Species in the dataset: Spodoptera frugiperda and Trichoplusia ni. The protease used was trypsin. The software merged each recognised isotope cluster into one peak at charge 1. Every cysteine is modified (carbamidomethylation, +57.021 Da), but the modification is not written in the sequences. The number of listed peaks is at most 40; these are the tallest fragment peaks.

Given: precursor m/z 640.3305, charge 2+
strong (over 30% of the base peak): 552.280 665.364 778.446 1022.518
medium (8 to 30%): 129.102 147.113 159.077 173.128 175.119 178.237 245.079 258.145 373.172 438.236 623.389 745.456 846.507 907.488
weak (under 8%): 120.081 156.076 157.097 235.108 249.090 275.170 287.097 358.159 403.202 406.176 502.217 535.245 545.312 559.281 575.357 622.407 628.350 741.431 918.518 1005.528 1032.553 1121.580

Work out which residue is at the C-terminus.
Lysine, written K.

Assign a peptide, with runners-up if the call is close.
TGVDEIINYQK
How sure: 0.99

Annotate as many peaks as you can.
147.113 y1; 275.170 y2; 438.236 y3; 552.280 y4; 665.364 y5; 778.446 y6; 907.488 y7; 1022.518 y8; 1121.580 y9; 159.077 b2; 258.145 b3; 373.172 b4; 502.217 b5; 129.102 y1-H2O; 535.245 y4-NH3; 157.097 internal GV; 245.079 internal DE; 358.159 internal DEI

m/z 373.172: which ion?
The identity of the m/z 373.172 peak is b4: the first 4 residues (TGVD), charge 1+.

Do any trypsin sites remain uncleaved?
Missed cleavages: none.